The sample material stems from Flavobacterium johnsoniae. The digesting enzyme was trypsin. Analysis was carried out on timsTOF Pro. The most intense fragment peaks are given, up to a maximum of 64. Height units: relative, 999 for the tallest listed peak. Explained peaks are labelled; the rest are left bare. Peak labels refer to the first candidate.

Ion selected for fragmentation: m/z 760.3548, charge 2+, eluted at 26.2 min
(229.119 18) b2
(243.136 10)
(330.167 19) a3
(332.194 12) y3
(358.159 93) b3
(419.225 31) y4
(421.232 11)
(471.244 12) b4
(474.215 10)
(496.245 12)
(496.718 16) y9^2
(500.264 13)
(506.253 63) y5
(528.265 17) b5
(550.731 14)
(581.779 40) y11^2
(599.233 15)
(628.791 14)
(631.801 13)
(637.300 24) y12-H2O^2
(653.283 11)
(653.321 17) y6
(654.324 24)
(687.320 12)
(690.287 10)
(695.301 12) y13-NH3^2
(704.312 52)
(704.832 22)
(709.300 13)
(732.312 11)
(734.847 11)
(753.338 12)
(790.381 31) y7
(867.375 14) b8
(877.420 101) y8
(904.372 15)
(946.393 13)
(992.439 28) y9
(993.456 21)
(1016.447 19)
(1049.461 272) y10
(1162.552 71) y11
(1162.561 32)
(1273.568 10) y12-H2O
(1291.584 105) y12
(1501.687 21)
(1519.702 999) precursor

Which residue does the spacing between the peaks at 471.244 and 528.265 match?
Subtraction gives 57.021, which matches the residue mass of glycine (G) (57.021).

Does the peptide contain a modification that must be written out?
No, there is none to report.

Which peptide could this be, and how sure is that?
LDEIGDSHFSSNAK 99%

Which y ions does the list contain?
y3, y4, y5, y6, y7, y8, y9, y10, y11 and y12.